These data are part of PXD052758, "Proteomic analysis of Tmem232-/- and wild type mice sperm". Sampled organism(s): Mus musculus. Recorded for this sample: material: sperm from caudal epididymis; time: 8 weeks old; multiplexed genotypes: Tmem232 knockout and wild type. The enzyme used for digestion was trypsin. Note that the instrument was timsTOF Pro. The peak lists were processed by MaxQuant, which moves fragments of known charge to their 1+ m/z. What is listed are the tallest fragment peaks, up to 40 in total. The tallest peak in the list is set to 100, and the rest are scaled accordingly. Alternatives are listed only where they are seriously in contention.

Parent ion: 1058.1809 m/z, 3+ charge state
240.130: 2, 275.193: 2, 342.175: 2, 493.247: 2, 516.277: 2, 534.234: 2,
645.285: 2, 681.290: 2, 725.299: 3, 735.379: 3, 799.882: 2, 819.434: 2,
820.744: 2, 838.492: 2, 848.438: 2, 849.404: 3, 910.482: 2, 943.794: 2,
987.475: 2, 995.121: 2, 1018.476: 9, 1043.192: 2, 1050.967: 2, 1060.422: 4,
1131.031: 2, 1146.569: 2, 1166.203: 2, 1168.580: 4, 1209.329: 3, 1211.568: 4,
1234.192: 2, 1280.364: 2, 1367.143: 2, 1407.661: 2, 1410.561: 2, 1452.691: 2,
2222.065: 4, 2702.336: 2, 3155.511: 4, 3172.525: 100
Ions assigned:
* 1018.476 = y10
* 1146.569 = y11
* 2222.065 = y20
* 725.299 = b6
* 3172.525 = precursor
ID: DVMQNHLLQMLC[Carbamidomethyl]LVAMEKPATTGSDDVR
How sure: 0.60
Measured neutral mass: 3171.521 Da